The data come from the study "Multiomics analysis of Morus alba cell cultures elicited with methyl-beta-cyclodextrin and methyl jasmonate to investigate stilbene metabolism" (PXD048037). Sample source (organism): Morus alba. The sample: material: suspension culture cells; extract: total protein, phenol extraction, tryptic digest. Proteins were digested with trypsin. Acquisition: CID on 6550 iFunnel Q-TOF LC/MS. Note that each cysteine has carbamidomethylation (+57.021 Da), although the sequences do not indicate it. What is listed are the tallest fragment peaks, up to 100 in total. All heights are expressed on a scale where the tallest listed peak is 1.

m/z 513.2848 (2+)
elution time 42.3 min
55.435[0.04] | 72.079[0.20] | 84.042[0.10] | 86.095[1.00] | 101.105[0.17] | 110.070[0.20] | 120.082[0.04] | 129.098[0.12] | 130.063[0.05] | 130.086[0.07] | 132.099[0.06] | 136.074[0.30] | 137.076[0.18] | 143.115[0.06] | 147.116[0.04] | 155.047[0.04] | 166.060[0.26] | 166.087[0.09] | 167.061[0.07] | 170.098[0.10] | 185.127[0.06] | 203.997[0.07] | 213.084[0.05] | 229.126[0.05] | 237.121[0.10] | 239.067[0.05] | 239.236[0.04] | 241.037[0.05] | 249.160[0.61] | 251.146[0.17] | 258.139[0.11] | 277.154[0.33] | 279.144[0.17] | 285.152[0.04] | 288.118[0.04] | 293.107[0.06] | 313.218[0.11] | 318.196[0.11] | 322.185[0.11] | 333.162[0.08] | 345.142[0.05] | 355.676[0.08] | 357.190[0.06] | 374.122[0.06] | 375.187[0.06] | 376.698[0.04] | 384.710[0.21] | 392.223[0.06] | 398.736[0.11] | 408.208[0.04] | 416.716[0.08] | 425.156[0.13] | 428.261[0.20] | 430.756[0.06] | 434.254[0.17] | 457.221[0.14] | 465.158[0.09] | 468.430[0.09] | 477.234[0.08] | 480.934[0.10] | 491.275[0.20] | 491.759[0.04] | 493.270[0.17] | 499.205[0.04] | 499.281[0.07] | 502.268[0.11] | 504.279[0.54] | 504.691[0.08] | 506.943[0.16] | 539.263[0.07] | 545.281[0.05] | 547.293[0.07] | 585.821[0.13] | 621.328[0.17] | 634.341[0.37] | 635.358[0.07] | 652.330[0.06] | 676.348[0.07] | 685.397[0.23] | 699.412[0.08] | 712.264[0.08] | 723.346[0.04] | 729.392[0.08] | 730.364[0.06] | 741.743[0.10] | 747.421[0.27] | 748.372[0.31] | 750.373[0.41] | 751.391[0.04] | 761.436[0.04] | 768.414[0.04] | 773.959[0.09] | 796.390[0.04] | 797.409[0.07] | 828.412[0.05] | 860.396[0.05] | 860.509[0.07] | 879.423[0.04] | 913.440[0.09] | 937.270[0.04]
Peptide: (fo)-HILTSIGEK (fairly high)
Chemical formula: C45H76N12O15 | Precursor mass error: -0.3 ppm | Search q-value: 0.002 | Precursor neutral mass: 1024.555 Da | Residues the ladder does not order: S5-K9
Assigned peaks:
86.095 → immonium L/I
504.279 → p-H2O++
634.341 → y6
747.421 → y7
166.060 → b1
110.070 → immonium H
251.146 → a2
279.144 → b2
493.270 → b4
130.086 → y1-NH3
860.509 → y8
167.061 → b1 M+1
430.756 → y8++
392.223 → b3